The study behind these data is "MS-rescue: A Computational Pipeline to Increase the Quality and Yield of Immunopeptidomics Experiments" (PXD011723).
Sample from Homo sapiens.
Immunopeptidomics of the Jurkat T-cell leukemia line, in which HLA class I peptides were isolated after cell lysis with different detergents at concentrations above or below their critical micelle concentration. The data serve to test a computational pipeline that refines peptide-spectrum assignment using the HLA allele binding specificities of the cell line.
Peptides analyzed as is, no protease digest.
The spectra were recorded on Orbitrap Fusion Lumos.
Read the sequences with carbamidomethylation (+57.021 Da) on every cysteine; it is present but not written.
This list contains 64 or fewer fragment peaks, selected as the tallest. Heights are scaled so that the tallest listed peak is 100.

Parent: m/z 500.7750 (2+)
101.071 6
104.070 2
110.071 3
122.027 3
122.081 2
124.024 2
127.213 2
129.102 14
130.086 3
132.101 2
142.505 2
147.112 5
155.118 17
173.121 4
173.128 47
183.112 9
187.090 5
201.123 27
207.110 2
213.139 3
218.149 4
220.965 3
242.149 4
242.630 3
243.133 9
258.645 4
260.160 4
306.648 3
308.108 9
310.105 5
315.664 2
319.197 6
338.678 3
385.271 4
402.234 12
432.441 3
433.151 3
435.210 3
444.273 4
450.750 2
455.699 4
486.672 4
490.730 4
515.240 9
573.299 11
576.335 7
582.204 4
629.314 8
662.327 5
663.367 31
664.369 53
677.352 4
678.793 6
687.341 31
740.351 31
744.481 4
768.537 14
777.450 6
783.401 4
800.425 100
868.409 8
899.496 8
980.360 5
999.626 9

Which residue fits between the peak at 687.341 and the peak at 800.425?
Gap of 113.084 observed, consistent with residue mass 113.084 for leucine or isoleucine (L/I).

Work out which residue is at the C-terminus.
Lysine, i.e. K.

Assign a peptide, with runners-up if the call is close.
TVINGNPASK (0.99)

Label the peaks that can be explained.
147.112 y1, 402.234 y4, 258.645 y5++, 573.299 y6, 687.341 y7, 800.425 y8, 899.496 y9, 201.123 b2, 129.102 y1-H2O, 130.086 y1-NH3, 783.401 y8-NH3, 183.112 b2-H2O, 173.128 a2

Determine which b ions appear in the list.
b2.

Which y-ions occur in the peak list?
y1, y4, y5, y6, y7, y8 and y9.

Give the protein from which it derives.
Lysine-specific demethylase 3A (KDM3A, Q9Y4C1), residues 210 to 219.

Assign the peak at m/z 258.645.
At m/z 258.645 the ion is y5++, which denotes the last 5 residues (NPASK), charge 2+.